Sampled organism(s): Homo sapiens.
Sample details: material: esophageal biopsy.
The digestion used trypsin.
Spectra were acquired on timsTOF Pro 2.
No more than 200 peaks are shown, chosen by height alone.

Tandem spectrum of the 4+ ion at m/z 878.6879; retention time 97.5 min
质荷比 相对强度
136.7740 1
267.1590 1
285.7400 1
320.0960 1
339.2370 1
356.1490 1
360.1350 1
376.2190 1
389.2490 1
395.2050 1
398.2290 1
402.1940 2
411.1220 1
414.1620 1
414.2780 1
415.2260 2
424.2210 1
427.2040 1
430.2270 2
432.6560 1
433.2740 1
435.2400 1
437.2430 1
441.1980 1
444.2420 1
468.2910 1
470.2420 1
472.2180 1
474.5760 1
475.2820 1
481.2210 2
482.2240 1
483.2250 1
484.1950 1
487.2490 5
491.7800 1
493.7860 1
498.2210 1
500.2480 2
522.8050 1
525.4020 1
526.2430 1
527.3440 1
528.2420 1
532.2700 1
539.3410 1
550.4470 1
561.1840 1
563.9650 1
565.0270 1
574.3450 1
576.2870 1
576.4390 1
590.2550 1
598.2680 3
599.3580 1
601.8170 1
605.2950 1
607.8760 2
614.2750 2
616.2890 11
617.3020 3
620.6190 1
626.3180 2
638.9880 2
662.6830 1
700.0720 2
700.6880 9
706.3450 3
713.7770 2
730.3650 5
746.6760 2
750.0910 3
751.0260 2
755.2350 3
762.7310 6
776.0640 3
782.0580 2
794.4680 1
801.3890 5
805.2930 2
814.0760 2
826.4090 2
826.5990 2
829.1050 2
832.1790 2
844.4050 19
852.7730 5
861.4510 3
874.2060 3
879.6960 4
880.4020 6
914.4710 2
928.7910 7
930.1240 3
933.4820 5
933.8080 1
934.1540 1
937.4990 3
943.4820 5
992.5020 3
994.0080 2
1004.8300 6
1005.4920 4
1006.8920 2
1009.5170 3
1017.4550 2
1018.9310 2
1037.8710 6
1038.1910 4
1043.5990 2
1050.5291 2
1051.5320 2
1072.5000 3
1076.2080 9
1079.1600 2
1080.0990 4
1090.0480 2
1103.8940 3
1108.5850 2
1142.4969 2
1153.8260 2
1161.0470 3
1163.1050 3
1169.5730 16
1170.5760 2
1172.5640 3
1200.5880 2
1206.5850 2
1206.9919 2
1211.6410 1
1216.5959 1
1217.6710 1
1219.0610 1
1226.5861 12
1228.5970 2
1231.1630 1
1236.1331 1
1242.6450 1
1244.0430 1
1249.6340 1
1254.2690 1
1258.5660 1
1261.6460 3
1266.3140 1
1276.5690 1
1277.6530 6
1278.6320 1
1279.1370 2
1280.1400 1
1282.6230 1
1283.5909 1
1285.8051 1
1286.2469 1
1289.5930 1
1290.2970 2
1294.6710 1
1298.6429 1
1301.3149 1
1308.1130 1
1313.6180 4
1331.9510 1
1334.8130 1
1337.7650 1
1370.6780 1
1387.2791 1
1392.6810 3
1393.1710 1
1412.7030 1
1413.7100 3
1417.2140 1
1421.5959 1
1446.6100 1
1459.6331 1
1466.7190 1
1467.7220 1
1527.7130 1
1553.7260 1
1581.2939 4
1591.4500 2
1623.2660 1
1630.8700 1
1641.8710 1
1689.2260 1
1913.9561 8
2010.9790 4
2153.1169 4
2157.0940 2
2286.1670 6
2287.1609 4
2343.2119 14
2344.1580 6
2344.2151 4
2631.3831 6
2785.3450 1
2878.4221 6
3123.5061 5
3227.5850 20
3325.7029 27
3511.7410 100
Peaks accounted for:
| m/z | ion |
|---|---|
| 339.24 | internal PKL |
| 430.23 | y4 |
| 441.20 | internal PDID |
| 470.24 | b9^2 |
| 487.25 | y5 |
| 528.24 | y10-NH3^2 |
| 532.27 | b15^3 |
| 576.29 | y11-H2O^2 |
| 605.30 | y12-NH3^2 |
| 616.29 | y6 |
| 700.69 | b20^3 |
| 762.73 | b22^3 |
| 814.08 | b24^3 |
| 826.41 | y8-H2O |
| 844.41 | y8 |
| 874.21 | precursor-H2O^4 |
| 933.48 | y27^3 |
| 933.81 | y27^3 isotope |
| 943.48 | b18^2 |
| 1004.83 | y29^3 |
| 1037.87 | y30^3 |
| 1050.53 | b20^2 |
| 1072.50 | y10 |
| 1076.21 | y31^3 |
| 1163.11 | b23-H2O^2 |
| 1169.57 | y11 |
| 1170.58 | y11 isotope |
| 1226.59 | y12 |
| 1278.63 | y25-NH3^2 |
| 1313.62 | y13 |
| 1412.70 | y14 |
| 1466.72 | b14 |
| 1467.72 | b14 isotope |
| 1527.71 | y15 |
| 1581.29 | b31-H2O^2 |
| 2286.17 | b22 |
| 2287.16 | b22 isotope |
| 2343.21 | b23 |
| 2344.22 | b23 isotope |
| 2878.42 | b28-H2O |
| 3325.70 | y32 |
| 3511.74 | precursor |
Peptide: GEVDVDVPKLEGDLKGPHVDVSGPDIDIEGPEGK (prob. 0.90)
Mods: none
Chemical formula: C152H243N39O56
Calculated monoisotopic mass: 3510.7366 Da
Precursor error: -4.0 ppm
Explained intensity: 51%
Cleavages seen: 19 of 33
Protein's organism: Homo sapiens
Measured neutral mass: 3510.722 Da
Residues whose order the peaks leave open: G1-E2, D6-V7, P8-K9, L10-L14, G16-H18, D25-I26, D27-I28, P31-K34